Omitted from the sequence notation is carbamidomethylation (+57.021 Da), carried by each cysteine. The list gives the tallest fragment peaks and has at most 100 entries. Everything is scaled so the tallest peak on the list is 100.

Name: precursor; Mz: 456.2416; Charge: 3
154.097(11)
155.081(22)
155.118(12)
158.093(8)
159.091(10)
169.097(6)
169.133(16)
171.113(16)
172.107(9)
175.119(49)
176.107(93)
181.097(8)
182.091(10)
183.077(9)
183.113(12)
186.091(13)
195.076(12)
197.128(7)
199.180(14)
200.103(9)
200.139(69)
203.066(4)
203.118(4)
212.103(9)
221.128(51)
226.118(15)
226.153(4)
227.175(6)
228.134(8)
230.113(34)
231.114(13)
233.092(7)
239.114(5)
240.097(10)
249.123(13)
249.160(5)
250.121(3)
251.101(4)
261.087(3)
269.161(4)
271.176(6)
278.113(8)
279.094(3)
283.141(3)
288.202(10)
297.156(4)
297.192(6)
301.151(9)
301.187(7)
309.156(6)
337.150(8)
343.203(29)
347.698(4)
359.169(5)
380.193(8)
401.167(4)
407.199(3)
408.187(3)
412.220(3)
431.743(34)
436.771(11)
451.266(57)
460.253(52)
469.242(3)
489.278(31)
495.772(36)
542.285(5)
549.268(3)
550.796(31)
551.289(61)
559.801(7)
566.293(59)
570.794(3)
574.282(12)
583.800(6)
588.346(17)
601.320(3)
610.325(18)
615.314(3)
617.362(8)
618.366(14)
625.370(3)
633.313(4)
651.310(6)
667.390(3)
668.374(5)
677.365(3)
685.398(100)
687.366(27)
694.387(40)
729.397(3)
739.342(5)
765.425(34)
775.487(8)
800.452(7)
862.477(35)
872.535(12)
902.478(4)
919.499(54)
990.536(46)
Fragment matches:
155.081,internal GP
158.093,y1-NH3
169.097,internal PA
172.107,internal QA-CO
175.119,y1
200.103,internal QA
200.139,internal AK
212.103,internal TQ-H2O
221.128,a2
226.118,internal AGP
230.113,internal TQ
231.114,b2-H2O
249.123,b2
271.176,y2-NH3
283.141,internal TQA-H2O
288.202,y2
297.156,internal AGPA
297.192,internal PAK
301.151,internal TQA
347.698,y5^2+
359.169,b3-H2O
412.220,internal PAKD
431.743,y7^2+
451.266,y3
460.253,y8^2+
495.772,y9^2+
549.268,y4-NH3
550.796,y10-H2O^2+
551.289,y10-NH3^2+
559.801,y10^2+
566.293,y4
601.320,y11-H2O^2+
610.325,y11^2+
677.365,y5-NH3
694.387,y5
765.425,y6
862.477,y7
902.478,y8-NH3
919.499,y8
990.536,y9
Proposed peptide: FTQAGPAKDYIR
Reliability: 99%
Alternatives: -
Mods: none; Chemical formula: C62H95N17O18; Calculated mass: 1365.7041 Da; Precursor error: -0.8 ppm; Matched intensity: 58%; Backbone bonds with an ion: 11 of 11; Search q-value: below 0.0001; Precursor neutral mass: 1365.703 Da; Residues the ladder does not order: none

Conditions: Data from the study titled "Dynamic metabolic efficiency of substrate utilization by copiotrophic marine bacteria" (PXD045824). The study's record names Alteromonas macleodii and Ruegeria pomeroyi DSS-3. Recorded for this sample: strain: DSS-3; material: cells; medium: glucose + acetate. The protease here was trypsin. Acquired on Orbitrap Fusion.